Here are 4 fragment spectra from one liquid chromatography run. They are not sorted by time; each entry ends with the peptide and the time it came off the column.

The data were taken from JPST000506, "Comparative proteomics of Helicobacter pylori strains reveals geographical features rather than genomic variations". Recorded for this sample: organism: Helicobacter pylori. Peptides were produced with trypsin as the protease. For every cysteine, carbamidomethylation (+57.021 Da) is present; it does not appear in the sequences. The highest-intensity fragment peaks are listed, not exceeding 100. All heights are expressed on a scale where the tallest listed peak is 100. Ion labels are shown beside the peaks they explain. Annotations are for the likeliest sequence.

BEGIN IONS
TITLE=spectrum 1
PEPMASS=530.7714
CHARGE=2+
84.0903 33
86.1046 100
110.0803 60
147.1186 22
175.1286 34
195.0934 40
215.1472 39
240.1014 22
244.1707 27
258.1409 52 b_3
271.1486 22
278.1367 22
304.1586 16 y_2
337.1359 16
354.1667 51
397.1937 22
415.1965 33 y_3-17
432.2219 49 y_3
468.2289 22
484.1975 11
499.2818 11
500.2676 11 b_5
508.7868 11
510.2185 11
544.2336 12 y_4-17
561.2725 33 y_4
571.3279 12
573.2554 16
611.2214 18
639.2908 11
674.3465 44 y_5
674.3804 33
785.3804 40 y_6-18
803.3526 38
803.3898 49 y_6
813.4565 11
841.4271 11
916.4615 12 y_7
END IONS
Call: SGIELEQER
Match confidence: 0.99
Elution time: 46.1 minutes

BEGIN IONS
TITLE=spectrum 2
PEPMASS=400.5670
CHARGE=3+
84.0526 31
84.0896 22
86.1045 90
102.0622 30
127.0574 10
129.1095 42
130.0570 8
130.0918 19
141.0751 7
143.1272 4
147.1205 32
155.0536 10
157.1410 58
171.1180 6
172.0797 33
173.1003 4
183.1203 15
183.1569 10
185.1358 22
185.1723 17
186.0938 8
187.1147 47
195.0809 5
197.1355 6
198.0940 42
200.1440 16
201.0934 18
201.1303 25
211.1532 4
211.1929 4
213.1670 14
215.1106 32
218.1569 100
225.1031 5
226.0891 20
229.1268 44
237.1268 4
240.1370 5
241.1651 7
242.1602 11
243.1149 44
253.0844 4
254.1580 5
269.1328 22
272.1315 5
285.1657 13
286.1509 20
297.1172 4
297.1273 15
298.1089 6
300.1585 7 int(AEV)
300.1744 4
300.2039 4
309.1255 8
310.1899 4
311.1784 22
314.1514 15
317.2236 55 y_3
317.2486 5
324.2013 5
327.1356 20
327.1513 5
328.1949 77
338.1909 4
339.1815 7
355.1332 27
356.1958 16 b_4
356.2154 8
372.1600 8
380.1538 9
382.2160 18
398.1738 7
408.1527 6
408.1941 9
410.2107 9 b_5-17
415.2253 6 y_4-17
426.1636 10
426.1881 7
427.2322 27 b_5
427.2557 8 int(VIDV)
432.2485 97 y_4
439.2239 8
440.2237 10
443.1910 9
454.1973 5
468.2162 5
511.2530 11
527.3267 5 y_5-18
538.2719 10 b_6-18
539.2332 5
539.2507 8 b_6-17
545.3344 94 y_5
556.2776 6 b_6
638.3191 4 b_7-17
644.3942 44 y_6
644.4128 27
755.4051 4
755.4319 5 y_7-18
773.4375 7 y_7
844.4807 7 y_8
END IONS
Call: AIGNAEVIDVAK
Match confidence: 0.99
Elution time: 98.9 minutes

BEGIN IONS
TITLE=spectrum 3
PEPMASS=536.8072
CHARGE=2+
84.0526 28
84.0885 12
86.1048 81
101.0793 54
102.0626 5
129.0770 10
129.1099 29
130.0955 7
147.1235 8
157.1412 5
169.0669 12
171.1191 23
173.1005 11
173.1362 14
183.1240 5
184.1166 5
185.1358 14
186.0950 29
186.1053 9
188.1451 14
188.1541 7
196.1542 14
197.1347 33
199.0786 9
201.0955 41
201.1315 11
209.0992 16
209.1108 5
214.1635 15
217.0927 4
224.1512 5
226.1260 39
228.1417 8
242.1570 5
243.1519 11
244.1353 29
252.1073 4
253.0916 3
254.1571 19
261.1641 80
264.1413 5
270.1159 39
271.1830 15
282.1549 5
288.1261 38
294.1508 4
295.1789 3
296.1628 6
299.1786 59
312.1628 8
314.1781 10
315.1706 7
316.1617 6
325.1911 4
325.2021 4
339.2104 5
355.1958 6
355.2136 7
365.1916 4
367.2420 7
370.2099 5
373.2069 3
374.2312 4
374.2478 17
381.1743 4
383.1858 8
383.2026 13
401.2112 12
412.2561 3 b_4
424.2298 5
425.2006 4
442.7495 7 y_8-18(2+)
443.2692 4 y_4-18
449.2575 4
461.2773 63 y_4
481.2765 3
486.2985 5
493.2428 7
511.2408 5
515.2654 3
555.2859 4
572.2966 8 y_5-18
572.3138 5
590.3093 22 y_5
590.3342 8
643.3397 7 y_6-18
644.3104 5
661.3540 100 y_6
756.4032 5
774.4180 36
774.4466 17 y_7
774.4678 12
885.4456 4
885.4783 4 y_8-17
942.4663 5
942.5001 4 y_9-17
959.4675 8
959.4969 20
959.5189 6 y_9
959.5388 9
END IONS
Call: LGQIAESLNK
Match confidence: 0.99
Elution time: 65.6 minutes

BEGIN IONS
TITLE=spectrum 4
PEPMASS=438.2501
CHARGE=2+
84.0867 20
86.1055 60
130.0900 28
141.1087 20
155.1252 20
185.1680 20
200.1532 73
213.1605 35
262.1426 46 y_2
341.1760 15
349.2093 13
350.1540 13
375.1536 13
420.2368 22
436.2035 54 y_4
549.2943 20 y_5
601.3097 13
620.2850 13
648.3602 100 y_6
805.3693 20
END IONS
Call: NIVISSDK
Match confidence: 0.99
Elution time: 10.3 minutes